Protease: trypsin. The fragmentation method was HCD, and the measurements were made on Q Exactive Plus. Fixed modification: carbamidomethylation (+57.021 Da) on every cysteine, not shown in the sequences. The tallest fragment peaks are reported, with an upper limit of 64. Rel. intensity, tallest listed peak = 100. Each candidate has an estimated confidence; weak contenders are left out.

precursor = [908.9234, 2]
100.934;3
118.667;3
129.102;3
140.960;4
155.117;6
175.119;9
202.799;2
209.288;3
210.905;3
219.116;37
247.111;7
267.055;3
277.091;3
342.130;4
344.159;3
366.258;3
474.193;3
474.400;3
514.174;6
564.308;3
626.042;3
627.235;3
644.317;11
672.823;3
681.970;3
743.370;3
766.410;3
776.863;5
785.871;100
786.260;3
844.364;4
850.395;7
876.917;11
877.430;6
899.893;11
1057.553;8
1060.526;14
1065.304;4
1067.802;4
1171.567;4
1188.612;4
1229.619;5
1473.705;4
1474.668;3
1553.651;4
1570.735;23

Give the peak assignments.
175.119	y1+ +R
564.308	y4+ +FIE
766.410	y6+ +TT
1057.553	y8+ +YK
1229.619	y10+ +GD
672.823	y11++ +D
1473.705	y12+ +E
1570.735	y13+ +P
785.871	y13++
247.111	b2+ +M[Oxidation]V
344.159	b3+ +P
776.863	y13-H2O++
627.235	b6-H2O+
219.116	a2+
342.130	internal PED
514.174	internal PEDGD

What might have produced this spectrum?
M[Oxidation]VPEDGDYKTTFIER (confident)

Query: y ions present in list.
y1, y4, y6, y8, y10, y11, y12 and y13.